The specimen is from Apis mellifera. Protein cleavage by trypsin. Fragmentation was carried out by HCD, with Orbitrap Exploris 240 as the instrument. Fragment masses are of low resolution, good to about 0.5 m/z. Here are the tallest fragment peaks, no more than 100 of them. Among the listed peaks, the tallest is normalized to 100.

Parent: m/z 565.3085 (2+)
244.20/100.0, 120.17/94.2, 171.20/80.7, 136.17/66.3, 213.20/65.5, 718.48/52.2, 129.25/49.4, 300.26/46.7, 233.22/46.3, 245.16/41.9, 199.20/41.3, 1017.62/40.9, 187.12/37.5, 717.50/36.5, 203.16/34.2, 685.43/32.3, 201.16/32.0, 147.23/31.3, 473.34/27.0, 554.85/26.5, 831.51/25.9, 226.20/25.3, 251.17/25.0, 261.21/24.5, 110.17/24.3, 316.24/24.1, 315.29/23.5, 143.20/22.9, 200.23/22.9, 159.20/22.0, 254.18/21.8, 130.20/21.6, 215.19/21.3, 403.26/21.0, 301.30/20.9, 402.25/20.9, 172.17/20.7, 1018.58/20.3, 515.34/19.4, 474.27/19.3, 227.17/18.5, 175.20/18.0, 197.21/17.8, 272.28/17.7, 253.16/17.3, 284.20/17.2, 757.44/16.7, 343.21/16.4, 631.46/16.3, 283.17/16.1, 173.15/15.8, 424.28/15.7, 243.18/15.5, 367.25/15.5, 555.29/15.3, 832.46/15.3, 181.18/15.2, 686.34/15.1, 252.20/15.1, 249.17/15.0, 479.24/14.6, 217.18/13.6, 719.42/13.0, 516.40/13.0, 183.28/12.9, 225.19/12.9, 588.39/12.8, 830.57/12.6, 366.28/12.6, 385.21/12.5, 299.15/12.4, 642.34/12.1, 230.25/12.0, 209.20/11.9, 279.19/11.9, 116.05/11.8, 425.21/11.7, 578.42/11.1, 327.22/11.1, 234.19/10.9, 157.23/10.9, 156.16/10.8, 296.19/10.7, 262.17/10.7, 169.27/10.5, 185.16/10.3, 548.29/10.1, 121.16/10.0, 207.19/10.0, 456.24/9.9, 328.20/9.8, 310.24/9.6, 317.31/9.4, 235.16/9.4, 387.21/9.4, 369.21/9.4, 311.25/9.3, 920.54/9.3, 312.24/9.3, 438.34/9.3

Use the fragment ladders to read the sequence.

The precursor appears at m/z 565.3085 with charge 2+; its neutral mass is 1128.602 Da.

The y series is read from the C-terminus and starts from water plus a proton (19.018):
y1 147.23: +128.21 = K/Q
y2 244.20: +96.97 = P
y3 315.29: +71.09 = A
y4 402.25: +86.96 = S
y5 515.34: +113.09 = L/I
y7 717.50: +202.16 = a gap that fits A + M, or C + V, or D + S, or T + T (order open)
y8 830.57: +113.07 = L/I
Whole peptide (MH+) minus the last y ion: 299.04 = a gap that fits L/I + W (order open)

We read the b series from the N-terminus, starting from a proton (1.007):
b2 171.20: +170.19 = a gap that fits A + V, or G + L/I (order open)
b3 300.26: +129.06 = E

These singly charged ions give only part of the sequence: [170.19 Da]EL[202.16 Da]LSAP(K/Q). Mass does not tell L from I, so L stands for either.

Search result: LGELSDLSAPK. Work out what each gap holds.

- LG: calculated 170.106, observed 170.19
- SD: calculated 202.059, observed 202.16
Total: 1128.603 Da calculated, 1128.602 Da from the precursor.

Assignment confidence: near certain, 99%
Peak annotations:
m/z 147.23: y1
m/z 244.20: y2
m/z 315.29: y3
m/z 402.25: y4
m/z 515.34: y5
m/z 717.50: y7
m/z 830.57: y8
m/z 171.20: b2
m/z 300.26: b3
m/z 129.25: y1-18
m/z 226.20: y2-18
m/z 143.20: a2
m/z 272.28: a3